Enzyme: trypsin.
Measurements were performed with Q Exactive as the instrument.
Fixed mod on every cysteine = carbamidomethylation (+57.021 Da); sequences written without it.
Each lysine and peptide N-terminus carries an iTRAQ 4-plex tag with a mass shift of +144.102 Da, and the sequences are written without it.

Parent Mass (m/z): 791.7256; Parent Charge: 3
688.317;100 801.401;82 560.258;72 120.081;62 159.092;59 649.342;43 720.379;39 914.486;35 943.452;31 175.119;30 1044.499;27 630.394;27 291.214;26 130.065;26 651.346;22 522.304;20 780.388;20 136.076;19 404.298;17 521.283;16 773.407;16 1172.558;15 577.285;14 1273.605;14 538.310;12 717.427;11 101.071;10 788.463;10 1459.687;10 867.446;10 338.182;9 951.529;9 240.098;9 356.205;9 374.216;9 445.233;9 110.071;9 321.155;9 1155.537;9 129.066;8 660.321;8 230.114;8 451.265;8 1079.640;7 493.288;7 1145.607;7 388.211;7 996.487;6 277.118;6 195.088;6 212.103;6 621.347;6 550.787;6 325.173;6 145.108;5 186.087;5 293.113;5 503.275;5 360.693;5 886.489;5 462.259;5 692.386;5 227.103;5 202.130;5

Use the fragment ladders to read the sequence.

With a charge of 3+, the precursor at m/z 791.7256 amounts to 2372.155 Da as a neutral molecule.

Beginning at water plus a proton (19.018), read the y ions from the C-terminus:
y1 175.119: +156.101 = R
y2 338.182: +163.063 = Y
y3 451.265: +113.083 = L/I
y4 522.304: +71.039 = A
y5 651.346: +129.042 = E
y6 780.388: +129.042 = E
y7 943.452: +163.064 = Y
y8 1044.499: +101.047 = T
y9 1172.558: +128.059 = Q
y10 1273.605: +101.047 = T
y11 1459.687: +186.082 = W
The gap from the last y ion to the whole peptide (MH+) is 913.48, which corresponds to residues left unassigned

b series, reading in from the N-terminus, initial value a proton (1.007):
b1 202.130: +201.123 = G with the terminal +144.10
b2 388.211: +186.081 = W
b3 445.233: +57.022 = G
b4 560.258: +115.025 = D
b5 688.317: +128.059 = Q
b6 801.401: +113.084 = L/I
b7 914.486: +113.085 = L/I

Peptide matched to the spectrum: GWGDQLIWTQTYEEALYR, computed mass 2372.156 Da. The masses do not tell L from I, so that choice is not read from the ladders.

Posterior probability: 99%
Marked peaks: 101.071 = Imm-Q; 136.076 = Imm-Y; 145.108 = cleaved tag; 159.092 = Imm-W; 175.119 = y1; 202.130 = b1; 212.103 = int(TQ-H2O); 230.114 = int(TQ); 293.113 = int(YE); 321.155 = y2-NH3; 338.182 = y2; 388.211 = b2; 445.233 = b3; 451.265 = y3; 522.304 = y4; 560.258 = b4; 651.346 = y5; 660.321 = a5; 688.317 = b5; 773.407 = a6; 780.388 = y6; 801.401 = b6; 886.489 = a7; 914.486 = b7; 943.452 = y7; 1044.499 = y8; 1155.537 = y9-NH3; 1172.558 = y9; 1273.605 = y10; 1459.687 = y11